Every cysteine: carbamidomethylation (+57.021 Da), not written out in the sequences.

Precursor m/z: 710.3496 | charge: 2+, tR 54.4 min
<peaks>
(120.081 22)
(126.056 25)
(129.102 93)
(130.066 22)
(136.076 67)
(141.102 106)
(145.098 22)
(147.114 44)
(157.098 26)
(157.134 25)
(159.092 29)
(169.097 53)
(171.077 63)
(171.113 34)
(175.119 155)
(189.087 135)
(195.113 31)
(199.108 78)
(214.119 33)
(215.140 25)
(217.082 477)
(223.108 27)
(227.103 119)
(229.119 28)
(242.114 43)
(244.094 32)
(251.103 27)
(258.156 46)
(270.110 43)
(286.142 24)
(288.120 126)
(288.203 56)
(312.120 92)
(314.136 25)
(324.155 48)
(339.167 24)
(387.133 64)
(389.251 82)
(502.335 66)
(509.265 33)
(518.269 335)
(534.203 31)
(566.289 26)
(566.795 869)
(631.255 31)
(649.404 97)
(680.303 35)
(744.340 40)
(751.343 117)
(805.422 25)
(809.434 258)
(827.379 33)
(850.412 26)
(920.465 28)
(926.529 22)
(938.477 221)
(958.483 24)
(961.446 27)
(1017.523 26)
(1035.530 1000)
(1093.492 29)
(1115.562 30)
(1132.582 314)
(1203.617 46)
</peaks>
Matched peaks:
1035.530  y(8)
566.795  y(9)^2
217.082  b(2)
518.269  y(8)^2
1132.582  y(9)
809.434  y(6)
938.477  y(7)
175.119  y(1)
189.087  a(2)
288.120  b(3)
227.103  internal-PE
141.102  internal-AP-CO
649.404  y(5)
389.251  y(3)
199.108  internal-PE-CO
502.335  y(4)
387.133  internal-PEC
288.203  y(2)
169.097  internal-AP
324.155  internal-PPE
1203.617  y(10)
270.110  b(3)-H2O
744.340  internal-PPECFL
509.265  y(8)-H2O^2
195.113  internal-PP
631.255  internal-PPECF
534.203  internal-PECF
1115.562  y(9)-NH3
920.465  y(7)-H2O
1017.523  y(8)-H2O
215.140  internal-LT
120.081  immonium F
Suggested sequence: TDAPPECFLTLR
Reliability: confident
Elemental formula: C62H98N16O20S | Calculated mass: 1418.6864 Da | Bond coverage: 10 of 11 | Protein: Dipeptidyl peptidase 3 (DPP3, Q9NY33) | Location: 648-659 | Species: Homo sapiens | Neutral mass: 1418.685 Da | Residues the ladder does not order: T1-D2

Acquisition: Biological source: Homo sapiens. Recorded for this sample: clinical group: histologically normal; time: adult; material: monocytes; extract: basic reversed-phase peptide fractionation; method: basic reversed-phase fractionation, LTQ Orbitrap Elite; fraction: 10. Precursors were fragmented using HCD.